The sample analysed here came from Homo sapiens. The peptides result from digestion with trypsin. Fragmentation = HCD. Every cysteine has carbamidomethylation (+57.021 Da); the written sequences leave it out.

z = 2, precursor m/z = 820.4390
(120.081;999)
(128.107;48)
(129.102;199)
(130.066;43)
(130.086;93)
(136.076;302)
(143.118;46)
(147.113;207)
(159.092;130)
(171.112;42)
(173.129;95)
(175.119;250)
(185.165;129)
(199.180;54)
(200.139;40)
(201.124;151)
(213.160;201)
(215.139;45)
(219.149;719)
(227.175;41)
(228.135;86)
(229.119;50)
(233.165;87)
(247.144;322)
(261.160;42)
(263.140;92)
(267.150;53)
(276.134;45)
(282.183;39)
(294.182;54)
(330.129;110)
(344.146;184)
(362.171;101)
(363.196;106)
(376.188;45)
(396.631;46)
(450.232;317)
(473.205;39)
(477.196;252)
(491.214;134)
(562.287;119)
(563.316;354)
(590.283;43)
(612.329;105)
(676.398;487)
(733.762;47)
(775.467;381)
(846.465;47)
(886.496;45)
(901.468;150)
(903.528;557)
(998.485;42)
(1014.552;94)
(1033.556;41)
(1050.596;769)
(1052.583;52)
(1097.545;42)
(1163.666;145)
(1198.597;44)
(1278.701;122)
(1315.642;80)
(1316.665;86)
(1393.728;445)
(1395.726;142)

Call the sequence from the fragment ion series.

Charge 2+ and m/z 820.4390 put the neutral mass of the precursor at 1638.863 Da.

Starting from water plus a proton (19.018), the y series reads from the C-terminus:
y1 175.119: +156.101 = R
y3 363.196: +188.077 = a gap that fits G + M, or S + T (order open)
y4 450.232: +87.036 = S
y5 563.316: +113.084 = L/I
y6 676.398: +113.082 = L/I
y7 775.467: +99.069 = V
y8 903.528: +128.061 = Q
y9 1050.596: +147.068 = F
y10 1163.666: +113.070 = L/I
y11 1278.701: +115.035 = D
y12 1393.728: +115.027 = D
Interval from the last y ion to the full peptide (MH+): 246.14 = a gap that fits F + V (order open)

With a proton (1.007) as the starting point, the b ladder from the N-terminus reads:
b2 247.144: +246.137 = a gap that fits F + V (order open)
b3 362.171: +115.027 = D
b4 477.196: +115.025 = D
b5 590.283: +113.087 = L/I

So far the sequence reads (246.137 Da)DDLFQVLLS(188.077 Da)R, with masses in place of the unread parts. Any L could be I.

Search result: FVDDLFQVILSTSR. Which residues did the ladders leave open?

The gap of 246.137 is FV, calculated 246.137.
The gap of 188.077 is TS, calculated 188.080.
Whole peptide: calculated 1638.862 Da, measured 1638.863.

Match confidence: confident, 99%
Interpreted peaks: 175.119 -> y1; 363.196 -> y3; 450.232 -> y4; 563.316 -> y5; 676.398 -> y6; 775.467 -> y7; 903.528 -> y8; 1050.596 -> y9; 1163.666 -> y10; 1278.701 -> y11; 1393.728 -> y12; 247.144 -> b2; 362.171 -> b3; 477.196 -> b4; 590.283 -> b5; 886.496 -> y8-NH3; 1033.556 -> y9-NH3; 219.149 -> a2; 562.287 -> a5; 173.129 -> internal-LS-CO; 185.165 -> internal-VI-CO; 199.180 -> internal-IL-CO; 200.139 -> internal-QV-CO; 201.124 -> internal-LS; 213.160 -> internal-VI; 227.175 -> internal-IL; 228.135 -> internal-QV; 229.119 -> internal-DL; 233.165 -> internal-LF-CO; 261.160 -> internal-LF; 276.134 -> internal-FQ; 330.129 -> internal-VDD; 344.146 -> internal-DDL; 376.188 -> internal-DLF; 491.214 -> internal-DDLF; 120.081 -> imm(F)